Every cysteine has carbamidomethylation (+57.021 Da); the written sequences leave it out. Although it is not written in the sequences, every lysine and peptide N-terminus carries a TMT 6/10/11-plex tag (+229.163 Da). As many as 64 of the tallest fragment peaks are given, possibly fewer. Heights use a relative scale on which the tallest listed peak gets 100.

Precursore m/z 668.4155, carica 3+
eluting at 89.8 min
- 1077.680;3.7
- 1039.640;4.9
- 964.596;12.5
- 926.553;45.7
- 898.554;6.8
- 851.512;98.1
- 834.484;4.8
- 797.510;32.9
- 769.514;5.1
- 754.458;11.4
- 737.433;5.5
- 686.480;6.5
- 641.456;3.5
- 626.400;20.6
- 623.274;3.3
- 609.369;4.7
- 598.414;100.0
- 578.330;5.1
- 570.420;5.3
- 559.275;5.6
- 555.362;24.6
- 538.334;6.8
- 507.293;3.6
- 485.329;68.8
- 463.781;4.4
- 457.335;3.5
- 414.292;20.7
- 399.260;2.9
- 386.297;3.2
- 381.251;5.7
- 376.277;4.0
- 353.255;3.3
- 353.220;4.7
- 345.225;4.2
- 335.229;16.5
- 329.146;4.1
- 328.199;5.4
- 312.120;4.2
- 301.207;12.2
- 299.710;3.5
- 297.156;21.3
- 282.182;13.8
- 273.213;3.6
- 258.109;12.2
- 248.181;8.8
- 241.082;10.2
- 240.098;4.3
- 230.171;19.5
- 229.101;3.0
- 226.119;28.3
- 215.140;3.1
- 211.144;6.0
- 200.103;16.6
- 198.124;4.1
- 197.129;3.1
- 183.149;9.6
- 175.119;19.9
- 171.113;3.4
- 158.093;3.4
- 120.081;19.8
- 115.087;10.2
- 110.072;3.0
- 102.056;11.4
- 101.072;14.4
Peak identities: 101.072 imm Q, 102.056 imm E, 158.093 y(1)-NH3, 171.113 internal AV, 175.119 y(1), 183.149 internal LP-CO, 198.124 internal PQ-CO, 200.103 internal AQ, 211.144 internal LP, 226.119 internal PQ, 230.171 tag ion, 240.098 internal QE-H2O, 258.109 internal QE, 273.213 a(1), 282.182 internal API, 297.156 internal PQA, 301.207 b(1), 328.199 y(3)-NH3, 329.146 internal AQE, 345.225 y(3), 353.220 internal APIA, 381.251 internal PIAV, 386.297 a(2), 414.292 b(2), 457.335 a(3), 485.329 b(3), 507.293 internal PQAPI, 538.334 y(5)-NH3, 555.362 y(5), 570.420 a(4), 578.330 internal PQAPIA, 598.414 b(4), 609.369 y(6)-NH3, 626.400 y(6), 737.433 y(7)-NH3, 754.458 y(7), 769.514 a(6), 797.510 b(6), 834.484 y(8)-NH3, 851.512 y(8), 898.554 a(7), 926.553 b(7), 964.596 y(9), 1039.640 b(8), 1077.680 y(10)
Best candidate: ALALAQEILPQAPIAVR (prob. 99%)
Modifications: only the fixed ones
Molecular formula: C89[13C]4H160N23[15N]O24
Monoisotopic mass: 2002.2142 Da
Mass error: +5.2 ppm
Cleavages seen: 13 of 16
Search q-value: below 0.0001
Source protein: Enoyl-CoA hydratase domain-containing protein 2, mitochondrial (Echdc2, Q3TLP5)
Taxon: Mus musculus
Order taken from the database: A5-Q6, P13-I14, A15-V16

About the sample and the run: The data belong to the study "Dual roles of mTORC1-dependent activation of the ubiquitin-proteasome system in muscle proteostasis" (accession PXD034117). The biological source of the sample is Mus musculus. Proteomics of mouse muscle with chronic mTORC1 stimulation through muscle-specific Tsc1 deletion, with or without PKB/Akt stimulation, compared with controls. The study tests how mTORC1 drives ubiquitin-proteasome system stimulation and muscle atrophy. Sample details: material: skeletal muscle. Cleaved with trypsin. The mass spectrometer used for acquisition was Q Exactive HF.